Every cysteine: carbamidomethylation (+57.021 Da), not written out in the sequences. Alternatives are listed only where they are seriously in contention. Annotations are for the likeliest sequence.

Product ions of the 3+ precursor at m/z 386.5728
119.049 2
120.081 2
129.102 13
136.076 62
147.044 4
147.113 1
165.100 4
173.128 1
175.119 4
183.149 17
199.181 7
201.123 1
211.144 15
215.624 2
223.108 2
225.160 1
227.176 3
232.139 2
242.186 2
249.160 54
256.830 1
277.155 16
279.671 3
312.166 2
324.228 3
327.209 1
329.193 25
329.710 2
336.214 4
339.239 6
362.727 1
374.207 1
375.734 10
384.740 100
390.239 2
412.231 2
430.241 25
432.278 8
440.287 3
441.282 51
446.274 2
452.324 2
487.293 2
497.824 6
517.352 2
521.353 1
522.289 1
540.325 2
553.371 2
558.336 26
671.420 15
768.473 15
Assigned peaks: immonium Y (136.076); y3 2+ (165.100); y1 (175.119); int(LP-CO) (183.149); int(IL-CO) (199.181); int(LP) (211.144); y4 2+ (215.624); int(IL) (227.176); y2 (232.139); int(LK) (242.186); a2 (249.160); y7 3+ (256.830); b2 (277.155); y5 2+ (279.671); y3-NH3 (312.166); int(ILP) (324.228); y6-H2O 2+ (327.209); y3 (329.193); y6 2+ (336.214); int(PLK) (339.239); y7-H2O 2+ (375.734); y7 2+ (384.740); b3 (390.239); y4-H2O (412.231); y4 (430.241); y8-H2O 2+ (432.278); int(PLKT) (440.287); y8 2+ (441.282); int(LPLK) (452.324); b4 (487.293); y9 2+ (497.824); y5-H2O (540.325); y5 (558.336); y6 (671.420); y7 (768.473)
What it could be:
1. YILPLKTPGR (99%)
Modifications: none
Calculated monoisotopic mass: 1156.6968 Da
Precursor error: -0.2 ppm
Bonds covered: 9 of 9
Measured neutral mass: 1156.697 Da
Order taken from the database: none

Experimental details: Recorded for this sample: run type: standard. MS2 fragmentation method: HCD. Source: synthetic peptides.